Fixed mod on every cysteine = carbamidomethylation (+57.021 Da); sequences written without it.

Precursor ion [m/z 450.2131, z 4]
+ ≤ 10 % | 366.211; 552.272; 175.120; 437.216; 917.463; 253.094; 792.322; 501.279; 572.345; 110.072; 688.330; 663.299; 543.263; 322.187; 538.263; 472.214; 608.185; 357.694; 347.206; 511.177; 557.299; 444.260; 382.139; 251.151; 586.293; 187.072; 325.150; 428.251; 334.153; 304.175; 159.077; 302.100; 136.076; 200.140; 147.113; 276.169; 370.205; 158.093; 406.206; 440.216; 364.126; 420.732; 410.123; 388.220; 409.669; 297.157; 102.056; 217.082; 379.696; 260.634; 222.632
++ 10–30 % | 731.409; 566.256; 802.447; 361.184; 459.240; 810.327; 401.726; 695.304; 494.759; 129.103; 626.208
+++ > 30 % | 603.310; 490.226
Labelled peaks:
mz,ion
175.120,y1
361.184,y3
490.226,y4
603.310,y5
731.409,y6
366.211,y6++
802.447,y7
401.726,y7++
917.463,y8
459.240,y8++
494.759,y9++
552.272,y10++
322.187,b3
437.216,b4
566.256,b5
695.304,b6
810.327,b7
158.093,y1-NH3
472.214,y4-H2O
586.293,y5-NH3
357.694,y6-NH3++
543.263,y10-H2O++
304.175,b3-H2O
792.322,b7-H2O
538.263,a5
159.077,int. DA-CO
187.072,int. DA
200.140,int. AK
251.151,int. LH
253.094,int. HD
302.100,int. DAD
364.126,int. HDE-H2O
382.139,int. HDE
428.251,int. DAKL
511.177,int. HDEE
102.056,imm(E)
110.072,imm(H)
Proposed sequence: ALHDEEDADAKLEGER - 0.99
Theoretical neutral mass: 1796.8177 Da
Bonds covered: 12 of 15
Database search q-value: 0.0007
Protein's organism: Toxoplasma gondii
Neutral mass: 1796.823 Da
Termini: one end was not made by the enzyme

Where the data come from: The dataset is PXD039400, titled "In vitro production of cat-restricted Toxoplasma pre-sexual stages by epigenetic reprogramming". Species in the dataset: Homo sapiens and Toxoplasma gondii RH. The sample: strain: RH AP2XII-1 mAID / AP2XI-2 mAID; material: infected human foreskin fibroblast cells; genotype: AP2XII-1 and AP2XI-2 conditional double knockdown (auxin-inducible degron); treatment: indole-3-acetic acid (AP2 depletion); time: 48 h; medium: DMEM with 10% fetal bovine serum. The protein sample was treated with trypsin for digestion. The instrument used was Q Exactive HF.